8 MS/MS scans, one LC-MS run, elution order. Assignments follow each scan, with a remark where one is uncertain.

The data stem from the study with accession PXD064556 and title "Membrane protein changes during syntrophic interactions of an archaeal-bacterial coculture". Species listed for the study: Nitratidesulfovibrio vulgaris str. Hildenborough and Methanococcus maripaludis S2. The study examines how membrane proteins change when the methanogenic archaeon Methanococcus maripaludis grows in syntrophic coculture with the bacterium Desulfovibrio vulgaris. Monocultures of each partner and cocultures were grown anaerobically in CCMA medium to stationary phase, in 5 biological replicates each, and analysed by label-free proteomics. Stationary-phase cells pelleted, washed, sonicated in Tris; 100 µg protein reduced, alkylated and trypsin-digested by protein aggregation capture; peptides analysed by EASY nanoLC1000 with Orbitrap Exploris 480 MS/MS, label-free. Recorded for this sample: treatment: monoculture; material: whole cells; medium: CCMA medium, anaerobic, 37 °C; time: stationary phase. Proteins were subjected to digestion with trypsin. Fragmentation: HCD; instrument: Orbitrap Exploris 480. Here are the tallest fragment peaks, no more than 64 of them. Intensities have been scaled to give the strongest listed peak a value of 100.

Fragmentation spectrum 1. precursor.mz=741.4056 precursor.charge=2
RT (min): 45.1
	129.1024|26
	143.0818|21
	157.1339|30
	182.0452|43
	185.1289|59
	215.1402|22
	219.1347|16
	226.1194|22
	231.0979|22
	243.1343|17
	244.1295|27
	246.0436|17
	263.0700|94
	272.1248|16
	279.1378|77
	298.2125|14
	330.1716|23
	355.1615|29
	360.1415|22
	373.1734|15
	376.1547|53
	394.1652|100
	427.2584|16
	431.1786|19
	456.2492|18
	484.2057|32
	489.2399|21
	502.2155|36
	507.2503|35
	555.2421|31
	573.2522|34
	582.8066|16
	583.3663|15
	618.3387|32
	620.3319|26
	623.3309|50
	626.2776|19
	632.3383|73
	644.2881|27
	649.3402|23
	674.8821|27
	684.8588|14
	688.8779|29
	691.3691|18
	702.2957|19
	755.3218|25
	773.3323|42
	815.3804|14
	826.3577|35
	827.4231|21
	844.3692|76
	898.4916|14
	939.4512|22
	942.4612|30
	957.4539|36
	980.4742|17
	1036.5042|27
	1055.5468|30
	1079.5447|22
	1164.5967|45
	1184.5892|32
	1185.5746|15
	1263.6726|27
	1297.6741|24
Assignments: 157.1339 -> a2+, 185.1289 -> b2+, 219.1347 -> y2+, 298.2125 -> b3+, 427.2584 -> b4+, 582.8066 -> b10++, 623.3309 -> b11-H2O++, 632.3383 -> b11++, 649.3402 -> y11++, 684.8588 -> y12++, 688.8779 -> b12++, 942.4612 -> y8+, 1036.5042 -> b9+, 1055.5468 -> y9+, 1164.5967 -> b10+, 1184.5892 -> y10+, 1263.6726 -> b11+, 1297.6741 -> y11+
Peptide call: LALELDMIDKVIS, carrying a sodium ion in place of a proton (+21.982 Da) at an undetermined site
Match probability: 90%
Alternatives: n/a
Protein: 5-formaminoimidazole-4-carboxamide-1-(beta)-D-ribofuranosyl 5'-monophosphate synthetase (purP, Q6LXH8)
Neutral mass: 1480.797 Da

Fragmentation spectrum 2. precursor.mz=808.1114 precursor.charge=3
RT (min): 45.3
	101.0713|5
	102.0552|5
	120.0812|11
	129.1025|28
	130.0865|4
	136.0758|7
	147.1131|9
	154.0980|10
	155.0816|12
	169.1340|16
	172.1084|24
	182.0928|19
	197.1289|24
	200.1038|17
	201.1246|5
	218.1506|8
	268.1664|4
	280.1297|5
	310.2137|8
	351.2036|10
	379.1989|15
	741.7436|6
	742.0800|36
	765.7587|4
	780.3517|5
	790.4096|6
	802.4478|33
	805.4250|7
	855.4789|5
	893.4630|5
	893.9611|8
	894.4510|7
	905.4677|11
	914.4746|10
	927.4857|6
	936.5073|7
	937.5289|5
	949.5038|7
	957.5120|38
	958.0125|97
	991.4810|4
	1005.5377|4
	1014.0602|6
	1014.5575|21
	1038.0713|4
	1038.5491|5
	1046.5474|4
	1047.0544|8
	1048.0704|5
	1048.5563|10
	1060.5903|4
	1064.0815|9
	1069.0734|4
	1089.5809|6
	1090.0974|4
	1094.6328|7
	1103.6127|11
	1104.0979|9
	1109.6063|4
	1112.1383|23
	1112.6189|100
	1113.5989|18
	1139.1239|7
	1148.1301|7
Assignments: 101.0713 -> a1+, 120.0812 -> immonium F, 129.1025 -> y1-H2O+, 130.0865 -> y1-NH3+, 147.1131 -> y1+, 172.1084 -> a2+, 182.0928 -> b2-H2O+, 200.1038 -> b2+, 201.1246 -> y2-NH3+, 218.1506 -> y2+, 268.1664 -> y5++, 280.1297 -> b3-NH3+, 310.2137 -> internal-PVI, 379.1989 -> b4-NH3+, 741.7436 -> y20+++, 957.5120 -> y17++, 1005.5377 -> y18-NH3++, 1014.0602 -> y18++, 1046.5474 -> b19++, 1047.0544 -> b19++ M+1, 1139.1239 -> y21-NH3++
Peptide call: QAPVIPLITGQRVEDTFFGLAK + a sodium ion in place of a proton (+21.982 Da) (site open)
Match probability: 40%
Alternatives: n/a
Neutral mass: 2421.312 Da

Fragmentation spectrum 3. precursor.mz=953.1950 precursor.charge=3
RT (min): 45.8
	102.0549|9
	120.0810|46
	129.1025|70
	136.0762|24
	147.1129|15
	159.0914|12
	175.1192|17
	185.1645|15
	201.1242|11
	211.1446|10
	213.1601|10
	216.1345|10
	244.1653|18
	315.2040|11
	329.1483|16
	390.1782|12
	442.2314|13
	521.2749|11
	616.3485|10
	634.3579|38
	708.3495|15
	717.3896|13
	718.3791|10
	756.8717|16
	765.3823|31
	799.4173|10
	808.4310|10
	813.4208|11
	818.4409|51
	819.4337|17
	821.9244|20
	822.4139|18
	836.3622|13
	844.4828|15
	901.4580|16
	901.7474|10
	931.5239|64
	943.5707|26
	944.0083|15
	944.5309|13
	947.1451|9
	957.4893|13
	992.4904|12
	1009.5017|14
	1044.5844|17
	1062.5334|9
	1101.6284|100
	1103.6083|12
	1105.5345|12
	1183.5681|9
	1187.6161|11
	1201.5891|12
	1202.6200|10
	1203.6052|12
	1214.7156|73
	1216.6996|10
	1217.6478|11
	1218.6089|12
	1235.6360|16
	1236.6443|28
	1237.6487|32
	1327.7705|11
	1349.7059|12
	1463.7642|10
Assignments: 102.0549 -> immonium E, 120.0810 -> immonium F, 175.1192 -> y1+, 185.1645 -> internal-IV-CO, 211.1446 -> internal-LP, 213.1601 -> internal-IV, 216.1345 -> internal-SK, 521.2749 -> b5+, 616.3485 -> b6-H2O+, 634.3579 -> b6+, 708.3495 -> b13++, 717.3896 -> y6+, 756.8717 -> b14-NH3++, 765.3823 -> b14++, 813.4208 -> b15-NH3++, 818.4409 -> y7+, 821.9244 -> b15++, 844.4828 -> b8+, 931.5239 -> y8+, 943.5707 -> b9+, 957.4893 -> y17++, 1044.5844 -> y9+, 1101.6284 -> y10+, 1103.6083 -> y20-NH3++, 1187.6161 -> b11+, 1214.7156 -> y11+, 1235.6360 -> b23++, 1327.7705 -> y12+
Peptide call: TGFSKLPIVDENNNILGIITNTDVIR picked at isotope +1
Match probability: 99%
Alternatives: n/a
Bonds covered: 15 of 25
Protein: CBS domain-containing protein (MMP0287, Q6M0I3)
Neutral mass: 2856.563 Da (M+1 peak)

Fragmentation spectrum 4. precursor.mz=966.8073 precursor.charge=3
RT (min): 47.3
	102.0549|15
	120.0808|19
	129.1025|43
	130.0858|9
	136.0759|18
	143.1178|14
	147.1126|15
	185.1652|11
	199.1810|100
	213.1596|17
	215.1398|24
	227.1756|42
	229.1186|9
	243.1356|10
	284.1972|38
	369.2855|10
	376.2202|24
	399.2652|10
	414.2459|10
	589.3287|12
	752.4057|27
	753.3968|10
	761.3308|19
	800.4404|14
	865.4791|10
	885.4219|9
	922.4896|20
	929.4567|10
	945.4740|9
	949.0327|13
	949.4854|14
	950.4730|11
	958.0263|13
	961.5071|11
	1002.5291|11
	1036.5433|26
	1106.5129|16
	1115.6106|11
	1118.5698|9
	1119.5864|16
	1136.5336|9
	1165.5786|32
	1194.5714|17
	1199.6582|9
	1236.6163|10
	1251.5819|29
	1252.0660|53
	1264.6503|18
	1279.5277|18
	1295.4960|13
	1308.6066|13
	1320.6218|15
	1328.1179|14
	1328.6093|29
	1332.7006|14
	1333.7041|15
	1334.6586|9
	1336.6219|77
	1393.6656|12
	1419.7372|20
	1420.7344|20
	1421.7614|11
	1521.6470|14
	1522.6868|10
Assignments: 102.0549 -> immonium E, 129.1025 -> y1-H2O+, 130.0858 -> y1-NH3+, 136.0759 -> immonium Y, 147.1126 -> y1+, 185.1652 -> internal-IV-CO, 199.1810 -> a2+, 213.1596 -> internal-IV, 215.1398 -> internal-EI-CO, 227.1756 -> b2+, 229.1186 -> internal-ID, 243.1356 -> internal-EI, 284.1972 -> b3+, 376.2202 -> y3+, 589.3287 -> y5+, 752.4057 -> y6+, 865.4791 -> y7+, 922.4896 -> y8+, 950.4730 -> y16++, 1036.5433 -> y9+, 1136.5336 -> y19++, 1165.5786 -> y10+, 1251.5819 -> y21++, 1264.6503 -> y11+, 1279.5277 -> b11+, 1328.1179 -> y23-NH3++, 1328.6093 -> y23-NH3++ M+1, 1336.6219 -> y23++, 1521.6470 -> b13+
Peptide call: IIGIDDENEEEIEIVENGLYNVTQK plus a sodium ion in place of a proton (+21.982 Da), site not determined
Match probability: 90%
Alternatives: n/a
Protein: SAM (And some other nucleotide) binding motif (MMP1375, Q6LXH6)
Neutral mass: 2897.400 Da

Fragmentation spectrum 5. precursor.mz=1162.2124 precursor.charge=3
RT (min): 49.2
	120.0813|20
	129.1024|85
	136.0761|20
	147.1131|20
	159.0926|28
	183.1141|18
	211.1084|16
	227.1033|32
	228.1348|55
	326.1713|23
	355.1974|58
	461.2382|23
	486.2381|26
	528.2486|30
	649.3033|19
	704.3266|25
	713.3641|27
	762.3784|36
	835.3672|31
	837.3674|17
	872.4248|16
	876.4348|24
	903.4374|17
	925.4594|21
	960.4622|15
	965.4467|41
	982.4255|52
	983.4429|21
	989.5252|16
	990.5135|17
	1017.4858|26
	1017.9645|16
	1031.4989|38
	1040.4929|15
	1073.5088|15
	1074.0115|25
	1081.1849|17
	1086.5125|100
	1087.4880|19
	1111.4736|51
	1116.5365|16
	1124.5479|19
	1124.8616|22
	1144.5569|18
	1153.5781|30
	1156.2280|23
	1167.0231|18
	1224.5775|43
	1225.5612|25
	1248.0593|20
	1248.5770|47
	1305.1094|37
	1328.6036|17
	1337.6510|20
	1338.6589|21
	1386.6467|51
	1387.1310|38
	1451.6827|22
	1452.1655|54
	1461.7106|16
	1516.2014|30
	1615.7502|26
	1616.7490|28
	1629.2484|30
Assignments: 120.0813 -> immonium F, 129.1024 -> y1-H2O+, 136.0761 -> immonium Y, 147.1131 -> y1+, 159.0926 -> immonium W, 211.1084 -> b2-NH3+, 228.1348 -> b2+, 355.1974 -> internal-PEK, 461.2382 -> y4+, 486.2381 -> internal-PEKM, 649.3033 -> internal-PEKMY, 704.3266 -> y6+, 713.3641 -> b6+, 835.3672 -> y7+, 872.4248 -> y14++, 876.4348 -> b7+, 965.4467 -> y15++, 982.4255 -> y8+, 989.5252 -> b8+, 1074.0115 -> b17++, 1111.4736 -> y9+, 1156.2280 -> p-NH3+++, 1224.5775 -> y10+, 1248.0593 -> y20++, 1337.6510 -> y11+, 1338.6589 -> y11+ M+1, 1451.6827 -> y23++, 1615.7502 -> y13+, 1616.7490 -> y13+ M+1
Peptide call: INPEKMYLYTADDWKYDLLEFMNENAEK picked at isotope +1
Match probability: 99%
Alternatives: n/a
Bonds covered: 16 of 27
Protein: Leucine--tRNA ligase (leuS, Q6LZD2)
Neutral mass: 3483.615 Da (M+1 peak)

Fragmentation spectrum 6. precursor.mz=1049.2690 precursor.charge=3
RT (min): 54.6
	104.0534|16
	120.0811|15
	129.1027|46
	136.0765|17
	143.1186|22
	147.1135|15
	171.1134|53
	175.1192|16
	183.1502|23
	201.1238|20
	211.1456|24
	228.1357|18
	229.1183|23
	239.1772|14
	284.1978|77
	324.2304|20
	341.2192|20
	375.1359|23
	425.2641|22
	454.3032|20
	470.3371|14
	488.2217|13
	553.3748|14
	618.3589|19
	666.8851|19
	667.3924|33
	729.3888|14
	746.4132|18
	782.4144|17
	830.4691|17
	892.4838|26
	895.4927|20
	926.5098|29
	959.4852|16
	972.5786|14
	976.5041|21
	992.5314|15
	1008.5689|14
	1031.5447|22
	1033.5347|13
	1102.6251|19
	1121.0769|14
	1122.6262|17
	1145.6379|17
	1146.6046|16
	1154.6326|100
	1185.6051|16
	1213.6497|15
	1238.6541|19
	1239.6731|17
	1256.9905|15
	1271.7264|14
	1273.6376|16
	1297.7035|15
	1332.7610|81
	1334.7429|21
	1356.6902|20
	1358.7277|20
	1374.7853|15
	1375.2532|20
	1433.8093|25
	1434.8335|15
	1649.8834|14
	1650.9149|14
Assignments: 136.0765 -> immonium Y, 143.1186 -> a2+, 171.1134 -> b2+, 175.1192 -> y1+, 183.1502 -> internal-IP-CO, 201.1238 -> internal-ID-CO, 211.1456 -> internal-IP, 228.1357 -> internal-LN, 229.1183 -> internal-ID, 284.1978 -> b3+, 324.2304 -> internal-IPL, 341.2192 -> internal-LNL, 425.2641 -> y3+, 454.3032 -> b5+, 553.3748 -> b6+, 618.3589 -> y10++, 666.8851 -> y11++, 667.3924 -> y5+, 782.4144 -> y6+, 895.4927 -> y7+, 1122.6262 -> y9+, 1145.6379 -> y20-H2O++, 1154.6326 -> y20++, 1239.6731 -> y22++, 1332.7610 -> y11+, 1433.8093 -> y12+, 1649.8834 -> y14+
Peptide call: AVLLGVNGIPLIYATSETPLNLIDEIHIR picked at isotope +1
Match probability: 70%
Alternatives: AVLLGVN[Deamidated]GIPLIYATSETPLNLIDEIHIR (25%)
The 1 Da shift has two readings: isotope or deamidation.
Protein: Chorismate-pyruvate lyase (MMP0543, Q6LZT0)
Neutral mass: 3144.785 Da (M+1 peak)

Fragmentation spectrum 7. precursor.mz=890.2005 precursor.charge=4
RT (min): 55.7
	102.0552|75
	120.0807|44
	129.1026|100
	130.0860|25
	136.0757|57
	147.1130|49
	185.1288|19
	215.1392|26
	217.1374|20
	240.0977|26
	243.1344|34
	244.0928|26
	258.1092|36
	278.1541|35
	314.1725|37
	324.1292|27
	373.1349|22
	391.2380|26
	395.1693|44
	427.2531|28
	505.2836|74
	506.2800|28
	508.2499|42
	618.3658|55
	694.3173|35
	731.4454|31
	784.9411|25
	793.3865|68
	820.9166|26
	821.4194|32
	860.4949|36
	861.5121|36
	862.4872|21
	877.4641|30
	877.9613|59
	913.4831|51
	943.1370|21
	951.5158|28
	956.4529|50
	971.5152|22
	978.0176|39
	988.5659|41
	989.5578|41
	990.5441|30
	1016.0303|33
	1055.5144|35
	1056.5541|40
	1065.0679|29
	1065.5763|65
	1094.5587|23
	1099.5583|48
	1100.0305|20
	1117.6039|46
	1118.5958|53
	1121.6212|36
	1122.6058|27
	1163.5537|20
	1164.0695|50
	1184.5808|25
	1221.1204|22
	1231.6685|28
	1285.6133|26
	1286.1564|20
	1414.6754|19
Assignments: 102.0552 -> immonium E, 129.1026 -> y1-H2O+, 130.0860 -> y1-NH3+, 136.0757 -> immonium Y, 147.1130 -> y1+, 185.1288 -> internal-AI, 215.1392 -> internal-EL-CO, 240.0977 -> internal-EQ-H2O, 243.1344 -> internal-EL, 258.1092 -> internal-EQ, 278.1541 -> y2+, 314.1725 -> internal-LAE, 324.1292 -> b3+, 391.2380 -> y3+, 395.1693 -> b4+, 427.2531 -> internal-LLAE, 505.2836 -> y4+, 508.2499 -> b5+, 618.3658 -> y5+, 694.3173 -> b7+, 731.4454 -> y6+, 793.3865 -> b8+, 820.9166 -> b15++, 821.4194 -> b15++ M+1, 860.4949 -> y7+, 877.4641 -> b16++, 877.9613 -> b16++ M+1, 956.4529 -> b9+, 971.5152 -> y8-NH3+, 988.5659 -> y8+, 1055.5144 -> b10+, 1117.6039 -> y9+, 1164.0695 -> b21++, 1184.5808 -> b11+, 1285.6133 -> b12+
Peptide call: ADHAIGEVYVETNKLLAEN[Deamidated]EELEQEILNLMK picked at isotope +1
Match probability: 50%
Alternatives: ADHAIGEVYVETN[Deamidated]KLLAENEELEQEILNLMK picked at isotope +1 (30%); ADHAIGEVYVETNKLLAENEELEQEILNLMK picked at isotope +2 (5%)
The 1 Da shift has two readings: isotope or deamidation.
Protein: Arginine--tRNA ligase (argS, Q6LYG5)
Neutral mass: 3556.773 Da (M+1 peak)

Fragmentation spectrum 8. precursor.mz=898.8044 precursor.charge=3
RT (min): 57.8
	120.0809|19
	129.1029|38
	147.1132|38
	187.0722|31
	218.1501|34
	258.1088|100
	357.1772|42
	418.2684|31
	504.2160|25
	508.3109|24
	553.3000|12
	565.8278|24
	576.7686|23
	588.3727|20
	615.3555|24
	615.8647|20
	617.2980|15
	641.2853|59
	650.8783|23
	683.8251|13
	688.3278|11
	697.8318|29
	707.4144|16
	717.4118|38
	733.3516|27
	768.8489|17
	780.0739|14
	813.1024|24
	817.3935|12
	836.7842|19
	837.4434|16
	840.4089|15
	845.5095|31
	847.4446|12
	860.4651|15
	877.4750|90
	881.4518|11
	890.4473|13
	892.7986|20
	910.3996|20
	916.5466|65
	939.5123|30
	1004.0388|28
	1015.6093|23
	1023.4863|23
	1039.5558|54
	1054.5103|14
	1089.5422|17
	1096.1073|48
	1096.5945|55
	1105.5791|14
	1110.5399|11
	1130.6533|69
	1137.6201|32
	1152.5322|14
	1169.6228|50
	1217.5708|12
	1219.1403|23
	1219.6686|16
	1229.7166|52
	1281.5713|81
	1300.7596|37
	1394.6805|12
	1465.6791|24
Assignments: 129.1029 -> y1-H2O+, 147.1132 -> y1+, 187.0722 -> b2+, 218.1501 -> y2+, 258.1088 -> b3+, 357.1772 -> b4+, 418.2684 -> y4+, 504.2160 -> b5+, 508.3109 -> y10++, 553.3000 -> b6-CH4SO+, 565.8278 -> y11++, 588.3727 -> y6+, 615.3555 -> y12++, 617.2980 -> b6+, 650.8783 -> y13++, 688.3278 -> b7+, 707.4144 -> y14++, 717.4118 -> y7+, 813.1024 -> y23+++, 836.7842 -> y24+++, 845.5095 -> y8+, 847.4446 -> y16++, 860.4651 -> y25+++, 877.4750 -> p-CH4SO+++, 892.7986 -> p-H2O+++, 916.5466 -> y9+, 939.5123 -> y18++, 1004.0388 -> y19++, 1015.6093 -> y10+, 1039.5558 -> y20++, 1089.5422 -> b21++, 1096.1073 -> y21++, 1130.6533 -> y11+, 1137.6201 -> y22-CH4SO++, 1152.5322 -> b11+, 1169.6228 -> y22++, 1217.5708 -> b12-CH4SO+, 1219.1403 -> y23++, 1229.7166 -> y12+, 1281.5713 -> b12+, 1300.7596 -> y13+, 1465.6791 -> b14+
Peptide call: DAAVM[Oxidation]LAEALEEIAVDVAKEAVSLAK + a sodium ion in place of a proton (+21.982 Da) (site open)
Match probability: 90%
Alternatives: n/a
Protein: Archaeal histone B (HMmB, Q6LXK3)
Neutral mass: 2693.391 Da